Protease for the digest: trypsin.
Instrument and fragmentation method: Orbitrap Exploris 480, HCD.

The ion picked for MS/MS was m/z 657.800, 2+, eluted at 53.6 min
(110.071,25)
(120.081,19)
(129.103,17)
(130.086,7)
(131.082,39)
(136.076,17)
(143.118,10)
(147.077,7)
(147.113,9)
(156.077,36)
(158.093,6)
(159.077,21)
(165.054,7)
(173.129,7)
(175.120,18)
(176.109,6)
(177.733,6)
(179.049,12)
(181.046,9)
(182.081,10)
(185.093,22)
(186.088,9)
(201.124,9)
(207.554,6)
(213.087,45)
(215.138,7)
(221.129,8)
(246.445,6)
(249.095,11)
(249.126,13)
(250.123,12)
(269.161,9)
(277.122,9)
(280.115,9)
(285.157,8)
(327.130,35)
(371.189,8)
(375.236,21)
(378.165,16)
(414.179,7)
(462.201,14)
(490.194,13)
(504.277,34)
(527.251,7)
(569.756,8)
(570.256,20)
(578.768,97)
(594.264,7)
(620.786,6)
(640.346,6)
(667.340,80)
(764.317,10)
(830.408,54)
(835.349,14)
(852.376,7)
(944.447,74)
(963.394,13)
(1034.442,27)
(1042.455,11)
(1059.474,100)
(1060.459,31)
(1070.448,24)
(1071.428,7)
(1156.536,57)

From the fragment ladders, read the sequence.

Neutral precursor mass: 1313.585 Da, from m/z 657.800 at charge 2+.

The y ions, taken from the C-terminus, build up from water plus a proton (19.018):
y1 175.120: +156.102 = R
y3 375.236: +200.116 = a gap, perhaps L/I + S, or T + V
y4 504.277: +129.041 = E
y5 667.340: +163.063 = Y
y6 830.408: +163.068 = Y
y7 944.447: +114.039 = N
y8 1059.474: +115.027 = D
y9 1156.536: +97.062 = P
Step from the last y ion to MH+: 158.06 = a gap, perhaps A + S, or G + T

Combined: [gap 158.06]PDNYYE[gap 200.116]R. These steps give only the mass of each gap.

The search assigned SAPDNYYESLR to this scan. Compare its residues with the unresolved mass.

158.06 Da is SA, whose residues add up to 158.069.
200.116 Da is SL, whose residues add up to 200.116.
The whole peptide comes to 1313.589 Da, against 1313.585 measured.

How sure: 99%
Peak identities:
131.082,a2+
136.076,imm(Y)
158.093,y1-NH3+
159.077,b2+
173.129,internal SL-CO
175.120,y1+
185.093,internal PD-CO
201.124,internal SL
213.087,internal PD
327.130,internal PDN
375.236,y3+
490.194,internal PDNY
504.277,y4+
569.756,y9-H2O++
570.256,y9-NH3++
578.768,y9++
667.340,y5+
830.408,y6+
944.447,y7+
1042.455,y8-NH3+
1059.474,y8+
1156.536,y9+